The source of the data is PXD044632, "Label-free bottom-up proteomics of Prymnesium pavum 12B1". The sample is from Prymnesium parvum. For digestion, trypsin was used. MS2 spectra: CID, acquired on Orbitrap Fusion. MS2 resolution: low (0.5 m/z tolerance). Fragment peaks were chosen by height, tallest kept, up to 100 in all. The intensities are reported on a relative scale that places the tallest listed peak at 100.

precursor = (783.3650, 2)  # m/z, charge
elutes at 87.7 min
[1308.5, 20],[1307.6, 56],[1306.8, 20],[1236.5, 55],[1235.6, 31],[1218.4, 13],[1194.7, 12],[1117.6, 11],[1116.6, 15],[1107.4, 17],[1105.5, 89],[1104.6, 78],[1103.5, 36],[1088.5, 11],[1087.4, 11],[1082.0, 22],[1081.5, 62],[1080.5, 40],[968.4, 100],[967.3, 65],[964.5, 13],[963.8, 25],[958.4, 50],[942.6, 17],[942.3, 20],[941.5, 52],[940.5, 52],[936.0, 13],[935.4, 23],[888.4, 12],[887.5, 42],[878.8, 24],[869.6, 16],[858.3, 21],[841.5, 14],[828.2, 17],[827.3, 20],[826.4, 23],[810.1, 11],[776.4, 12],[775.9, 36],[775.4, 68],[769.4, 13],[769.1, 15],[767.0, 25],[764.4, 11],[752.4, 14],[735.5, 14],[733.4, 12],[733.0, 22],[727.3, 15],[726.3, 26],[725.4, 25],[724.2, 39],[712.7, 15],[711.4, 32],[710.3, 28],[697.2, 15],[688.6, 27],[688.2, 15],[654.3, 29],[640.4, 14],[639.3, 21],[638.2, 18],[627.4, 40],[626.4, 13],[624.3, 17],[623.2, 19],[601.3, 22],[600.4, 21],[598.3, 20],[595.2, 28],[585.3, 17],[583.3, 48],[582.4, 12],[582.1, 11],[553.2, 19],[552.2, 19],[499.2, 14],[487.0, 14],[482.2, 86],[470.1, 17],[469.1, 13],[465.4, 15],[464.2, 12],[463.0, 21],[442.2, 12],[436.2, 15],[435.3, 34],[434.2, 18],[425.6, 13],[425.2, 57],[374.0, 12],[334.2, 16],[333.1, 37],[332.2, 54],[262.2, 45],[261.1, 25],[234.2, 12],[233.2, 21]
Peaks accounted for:
332.2 → b3
940.5 → y9
1103.5 → y10
435.3 → a4
261.1 → b2
826.4 → y8
233.2 → a2
598.3 → a5
638.2 → y6
434.2 → y4
841.5 → b7
626.4 → b5
Leading candidate: FLAMYNTSGFTDAK
ID confidence: very high, 99%
Mods: none
Chemical formula: C71H104N16O22S
Calculated mass: 1564.7232 Da
Intensity explained: 12%
Bond coverage: 8 of 13
From protein: Enoyl reductase (ER) domain-containing protein (AB1Y20_017177, A0AB34ICU7)
Protein positions: 327-340
Observed mass: 1564.715 Da
Residues whose order the peaks leave open: F1-L2, G9-F10, T11-K14